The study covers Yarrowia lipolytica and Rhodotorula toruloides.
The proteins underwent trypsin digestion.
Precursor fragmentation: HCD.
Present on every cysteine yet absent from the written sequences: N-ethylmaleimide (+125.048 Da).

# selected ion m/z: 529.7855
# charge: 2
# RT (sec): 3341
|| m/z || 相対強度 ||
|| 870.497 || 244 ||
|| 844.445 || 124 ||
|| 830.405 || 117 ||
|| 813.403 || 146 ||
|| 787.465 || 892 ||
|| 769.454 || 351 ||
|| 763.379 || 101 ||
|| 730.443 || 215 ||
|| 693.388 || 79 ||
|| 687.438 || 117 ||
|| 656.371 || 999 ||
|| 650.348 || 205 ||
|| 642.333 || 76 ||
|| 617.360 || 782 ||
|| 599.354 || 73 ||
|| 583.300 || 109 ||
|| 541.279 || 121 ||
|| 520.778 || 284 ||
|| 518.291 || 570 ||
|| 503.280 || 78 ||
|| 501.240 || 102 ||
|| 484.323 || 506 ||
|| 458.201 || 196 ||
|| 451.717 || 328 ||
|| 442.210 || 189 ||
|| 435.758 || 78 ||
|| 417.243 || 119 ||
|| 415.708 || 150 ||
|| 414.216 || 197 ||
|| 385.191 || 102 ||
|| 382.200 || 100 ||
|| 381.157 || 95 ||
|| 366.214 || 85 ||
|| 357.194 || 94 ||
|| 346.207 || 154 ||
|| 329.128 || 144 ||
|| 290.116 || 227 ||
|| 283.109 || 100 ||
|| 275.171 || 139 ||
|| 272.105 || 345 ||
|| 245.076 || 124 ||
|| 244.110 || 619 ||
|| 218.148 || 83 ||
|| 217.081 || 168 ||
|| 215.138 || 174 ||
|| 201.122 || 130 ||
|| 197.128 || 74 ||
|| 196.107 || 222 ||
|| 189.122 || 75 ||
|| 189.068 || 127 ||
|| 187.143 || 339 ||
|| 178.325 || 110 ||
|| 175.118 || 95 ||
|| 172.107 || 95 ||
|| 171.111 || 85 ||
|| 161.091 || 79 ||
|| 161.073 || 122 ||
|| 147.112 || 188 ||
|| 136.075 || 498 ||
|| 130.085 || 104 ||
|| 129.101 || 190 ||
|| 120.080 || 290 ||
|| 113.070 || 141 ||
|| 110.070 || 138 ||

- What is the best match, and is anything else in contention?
  GMTIGDPVLR (almost certain)

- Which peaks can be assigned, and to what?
  161.073 [a2]; 175.118 [y1]; 189.068 [b2]; 272.105 [b3-H2O]; 290.116 [b3]; 385.191 [b4-H2O]; 435.758 [y8(2+)]; 442.210 [b5-H2O]; 484.323 [y4]; 520.778 [p-H2O(2+)]; 599.354 [y5]; 656.371 [y6]; 769.454 [y7]; 870.497 [y8]

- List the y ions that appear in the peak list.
  y1, y4, y5, y6, y7 and y8.

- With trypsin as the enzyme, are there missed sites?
  None were missed.